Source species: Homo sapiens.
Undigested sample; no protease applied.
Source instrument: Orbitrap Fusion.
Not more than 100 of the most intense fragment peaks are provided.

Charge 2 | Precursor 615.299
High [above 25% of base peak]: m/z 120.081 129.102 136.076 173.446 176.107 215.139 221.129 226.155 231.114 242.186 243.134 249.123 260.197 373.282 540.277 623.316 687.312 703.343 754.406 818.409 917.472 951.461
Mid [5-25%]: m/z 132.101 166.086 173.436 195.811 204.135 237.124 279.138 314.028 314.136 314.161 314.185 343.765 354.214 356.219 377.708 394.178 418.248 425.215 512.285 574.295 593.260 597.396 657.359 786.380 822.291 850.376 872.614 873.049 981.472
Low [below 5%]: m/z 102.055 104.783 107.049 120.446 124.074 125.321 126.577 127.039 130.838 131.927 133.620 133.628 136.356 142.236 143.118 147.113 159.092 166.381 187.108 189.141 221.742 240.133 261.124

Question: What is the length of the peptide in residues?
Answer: 11 residues long.

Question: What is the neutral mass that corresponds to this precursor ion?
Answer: 1228.583 Da. Working: subtract the proton mass 1.00728 from the m/z, then multiply by 2.

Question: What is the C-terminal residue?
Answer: Leucine or isoleucine, symbol L/I.

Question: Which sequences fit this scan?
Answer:
1) FTYPKGAGEM[Oxidation]L: 99%

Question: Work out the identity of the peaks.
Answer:
ion	m/z
Imm-E	102.055
Imm-F	120.081
y1	132.101
Imm-Y	136.076
y2-CH4SO	215.139
a2	221.129
b2-H2O	231.114
b2	249.123
y2	279.138
int KGAG	314.185
int PKGA	354.214
b3-H2O	394.178
int PKGAGE	540.277
y6	593.260
y7-CH4SO	657.359
y7-H2O	703.343
y8-CH4SO	754.406
y8	818.409
y9-CH4SO	917.472
b9	951.461
y9	981.472